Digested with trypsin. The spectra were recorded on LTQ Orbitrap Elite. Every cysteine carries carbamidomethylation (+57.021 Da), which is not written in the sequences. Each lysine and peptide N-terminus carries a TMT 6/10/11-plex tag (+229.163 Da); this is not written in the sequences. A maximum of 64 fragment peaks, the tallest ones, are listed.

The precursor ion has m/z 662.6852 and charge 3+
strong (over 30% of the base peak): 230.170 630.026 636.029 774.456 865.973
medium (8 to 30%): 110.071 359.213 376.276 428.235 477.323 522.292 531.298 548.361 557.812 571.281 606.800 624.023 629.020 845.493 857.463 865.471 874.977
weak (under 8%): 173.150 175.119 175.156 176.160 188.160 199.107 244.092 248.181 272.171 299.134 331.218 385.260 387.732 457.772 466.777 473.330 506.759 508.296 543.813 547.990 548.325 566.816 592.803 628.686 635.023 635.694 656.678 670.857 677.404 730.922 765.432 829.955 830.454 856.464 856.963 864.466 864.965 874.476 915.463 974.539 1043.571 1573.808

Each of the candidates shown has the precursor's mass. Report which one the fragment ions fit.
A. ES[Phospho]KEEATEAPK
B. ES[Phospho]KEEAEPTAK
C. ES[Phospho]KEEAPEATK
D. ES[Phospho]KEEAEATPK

Choose C, ES[Phospho]KEEAPEATK. Number of matched b and y ions: 11 for A, 11 for B, 13 for C and 11 for D.

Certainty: 99%
Fragment ions: 630.03 = parent-H3PO4^3, 230.17 = intact tag, 774.46 = y5, 548.36 = y3, 557.81 = b6-H3PO4^2, 522.29 = b5-H3PO4^2, 376.28 = y1, 571.28 = b5^2, 845.49 = y6, 359.21 = b1, 477.32 = y2, 428.24 = b2-H3PO4, 606.80 = b6^2, 730.92 = y9^2, 765.43 = y10-H3PO4^2, 677.40 = y4, 387.73 = y5^2, 331.22 = a1, 670.86 = b8-H3PO4^2, 506.76 = b4^2, 457.77 = b4-H3PO4^2, 656.68 = parent-H2O^3, 974.54 = y7, 1043.57 = b5-H3PO4